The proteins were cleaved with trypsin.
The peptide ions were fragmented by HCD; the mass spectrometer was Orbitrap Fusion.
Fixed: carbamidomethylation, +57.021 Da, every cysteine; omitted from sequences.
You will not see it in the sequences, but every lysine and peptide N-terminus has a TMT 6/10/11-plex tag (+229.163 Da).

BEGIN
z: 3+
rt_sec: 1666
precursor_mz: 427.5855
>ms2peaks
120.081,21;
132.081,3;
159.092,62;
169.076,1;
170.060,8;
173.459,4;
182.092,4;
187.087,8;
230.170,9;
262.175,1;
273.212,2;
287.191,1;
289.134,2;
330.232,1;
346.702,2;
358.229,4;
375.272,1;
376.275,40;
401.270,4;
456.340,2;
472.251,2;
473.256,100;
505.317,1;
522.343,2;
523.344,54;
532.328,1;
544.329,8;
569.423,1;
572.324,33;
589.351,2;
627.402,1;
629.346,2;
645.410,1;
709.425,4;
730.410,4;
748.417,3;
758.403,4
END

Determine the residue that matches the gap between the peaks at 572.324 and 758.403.
The gap is 186.079, which matches tryptophan (W), residue mass 186.079.

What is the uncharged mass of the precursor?
Neutral mass = 3 × (m/z − 1.00728) = 1279.735 Da.

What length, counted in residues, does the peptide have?
The peptide is 7 residues long.

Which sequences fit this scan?
GADVWFK
Confidence in the match: 0.99

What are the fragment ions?
473.26	b3
159.09	immonium W
523.34	y2
376.28	y1
572.32	b4
120.08	immonium F
230.17	cleaved tag
544.33	a4
709.43	y3
758.40	b5
358.23	b2
730.41	a5
346.70	y3-NH3++
287.19	b1
330.23	a2
262.18	y2++

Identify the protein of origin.
Protein S100-A8 (S100A8, P05109), residues 50 to 56.

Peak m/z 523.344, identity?
The peak at m/z 523.344 comes from y2, that is, the last 2 residues (FK), charge 1+.

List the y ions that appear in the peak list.
y1, y2 and y3.

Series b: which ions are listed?
b1, b2, b3, b4 and b5.